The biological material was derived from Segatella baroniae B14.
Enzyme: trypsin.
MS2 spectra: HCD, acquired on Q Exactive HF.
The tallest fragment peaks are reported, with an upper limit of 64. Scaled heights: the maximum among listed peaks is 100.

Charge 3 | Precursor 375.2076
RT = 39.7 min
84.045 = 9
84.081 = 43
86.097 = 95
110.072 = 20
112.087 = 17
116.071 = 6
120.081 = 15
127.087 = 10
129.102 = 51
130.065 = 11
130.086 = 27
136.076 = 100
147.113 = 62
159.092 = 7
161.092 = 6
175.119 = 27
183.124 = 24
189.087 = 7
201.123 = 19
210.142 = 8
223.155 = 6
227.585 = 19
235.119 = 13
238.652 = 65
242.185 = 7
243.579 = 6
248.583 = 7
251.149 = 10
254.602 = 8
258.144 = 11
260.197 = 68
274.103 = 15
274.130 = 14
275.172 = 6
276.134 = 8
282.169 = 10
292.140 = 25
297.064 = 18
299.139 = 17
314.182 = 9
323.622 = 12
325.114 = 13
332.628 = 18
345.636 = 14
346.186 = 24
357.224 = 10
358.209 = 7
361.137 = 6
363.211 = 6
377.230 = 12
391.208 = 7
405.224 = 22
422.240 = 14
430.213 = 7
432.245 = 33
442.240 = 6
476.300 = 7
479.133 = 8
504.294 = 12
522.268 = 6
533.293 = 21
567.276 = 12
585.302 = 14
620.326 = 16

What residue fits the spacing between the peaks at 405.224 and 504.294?
The distance between the peaks is 99.070, which fits the residue mass of valine (V), 99.068.

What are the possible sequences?
1) GPHLVSTGDIK (secure, 99%)

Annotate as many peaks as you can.
K-NH3 immonium = 84.081, L/I immonium = 86.097, H immonium = 110.072, a_2 = 127.087, y_1-H2O = 129.102, y_1-NH3 = 130.086, y_1 = 147.113, y_2-H2O = 242.185, y_5-H2O^2+ = 258.144, y_2 = 260.197, int(TGD) = 274.103, b_3-H2O = 274.130, b_3 = 292.140, int(STGD) = 361.137, a_4 = 377.230, b_4 = 405.224, y_4 = 432.245, a_5 = 476.300, b_5 = 504.294, y_5 = 533.293, y_6 = 620.326

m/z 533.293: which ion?
m/z 533.293 corresponds to y_5, i.e. the last 5 residues (TGDIK), charge 1+.

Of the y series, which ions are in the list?
y1, y2, y4, y5 and y6.

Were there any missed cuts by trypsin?
Count: 0.

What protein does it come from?
Threonine--tRNA ligase (thrS, D8DUN8), residues 185 to 195.